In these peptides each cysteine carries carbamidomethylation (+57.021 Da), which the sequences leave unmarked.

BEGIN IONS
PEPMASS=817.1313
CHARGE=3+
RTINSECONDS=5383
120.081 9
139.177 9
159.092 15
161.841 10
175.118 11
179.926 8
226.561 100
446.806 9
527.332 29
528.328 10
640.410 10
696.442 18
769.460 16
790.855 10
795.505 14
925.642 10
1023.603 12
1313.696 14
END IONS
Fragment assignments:
y1 175.118
y5 527.332
y6 640.410
b6 696.442
y7 769.460
b7 795.505
b9 1023.603
y13 1313.696
Call: DRVVLLVNNLGGTSELELPGVVR (prob. 90%)
Modifications: none; Molecular formula: C107H185N31O34; Calculated mass: 2448.3700 Da; Precursor error: +0.8 ppm; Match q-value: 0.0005; Order taken from the database: D1-L6, G11-L16, P19-V22

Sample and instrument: The sample analysed here came from Fomitopsis pinicola. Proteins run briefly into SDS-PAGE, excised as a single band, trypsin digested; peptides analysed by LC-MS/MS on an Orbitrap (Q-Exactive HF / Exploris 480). For digestion, trypsin was used. Instrument of acquisition: Orbitrap Exploris 480.